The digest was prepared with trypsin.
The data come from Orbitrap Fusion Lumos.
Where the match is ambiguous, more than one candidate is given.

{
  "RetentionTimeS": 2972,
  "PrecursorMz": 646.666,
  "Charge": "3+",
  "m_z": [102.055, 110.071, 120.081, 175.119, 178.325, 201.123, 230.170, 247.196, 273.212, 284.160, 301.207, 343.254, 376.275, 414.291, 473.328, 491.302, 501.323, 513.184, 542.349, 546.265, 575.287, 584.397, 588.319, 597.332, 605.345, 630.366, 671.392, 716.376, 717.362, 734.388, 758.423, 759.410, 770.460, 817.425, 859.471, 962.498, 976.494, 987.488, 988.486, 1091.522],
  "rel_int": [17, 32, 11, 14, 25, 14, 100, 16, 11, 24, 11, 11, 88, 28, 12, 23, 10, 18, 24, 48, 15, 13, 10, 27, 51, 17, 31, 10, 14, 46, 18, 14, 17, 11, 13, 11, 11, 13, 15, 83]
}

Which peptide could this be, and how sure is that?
{"(tmt)-LAQESTMDVENDK(tmt)": "99%"}

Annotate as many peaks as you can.
imm(E) 102.06; cleaved tag 230.17; b1 343.25; y1 376.28; b2 414.29; y2 491.30; b3 542.35; y3-NH3 588.32; y3 605.35; b4 671.39; y4-H2O 716.38; y4-NH3 717.36; y4 734.39; b5 758.42; b6 859.47

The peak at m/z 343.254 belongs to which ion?
The peak at m/z 343.254 is the ion b1, which here means the first residue (L), charge 1+.

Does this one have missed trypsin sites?
Count: 0.

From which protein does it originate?
Myosin-1 (Myh1, Q5SX40), residues 1068 to 1080.